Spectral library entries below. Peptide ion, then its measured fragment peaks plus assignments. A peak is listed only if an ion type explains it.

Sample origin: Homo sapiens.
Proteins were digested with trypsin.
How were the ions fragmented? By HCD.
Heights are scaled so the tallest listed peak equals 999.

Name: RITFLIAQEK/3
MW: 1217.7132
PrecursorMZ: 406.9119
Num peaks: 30
101.072 139 immonium Q
112.087 58 immonium R-NH3
120.081 999 immonium F
129.103 269 y1-H2O
130.087 151 y1-NH3
147.113 223 y1
157.133 215 internal IA-CO
185.128 161 internal IA
200.103 231 internal AQ
240.098 59 internal QE-H2O
258.109 85 internal QE
258.145 257 y2-H2O
270.192 58 b2
276.155 255 y2
313.188 105 internal IAQ
329.147 95 internal AQE
343.245 49 a3
353.230 71 b3-H2O
371.240 315 b3
386.205 162 y3-H2O
387.187 268 y3-NH3
404.214 95 y3
475.250 771 y4
490.313 594 a4
500.298 57 b4-H2O
518.309 914 b4
588.335 366 y5
603.398 440 a5
631.392 471 b5
701.421 61 y6
How sure: almost certain, 99%

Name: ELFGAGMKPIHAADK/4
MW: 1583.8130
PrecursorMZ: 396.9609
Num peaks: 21
110.072 119 immonium H
120.081 999 immonium F
129.066 129 internal GA
129.103 330 y1-H2O
130.087 60 y1-NH3
147.113 65 y1
177.103 36 internal FG-CO
186.088 31 internal GAG
205.096 78 internal FG
215.140 60 a2
225.123 30 b2-H2O
251.151 37 internal IH
333.178 33 y3
380.208 153 y11³⁺
399.213 181 y12³⁺
404.216 182 y4
534.284 55 y10²⁺
534.784 72 y10²⁺+i
541.273 138 y5
598.318 274 y12²⁺
751.411 251 y7
How sure: almost certain, 99%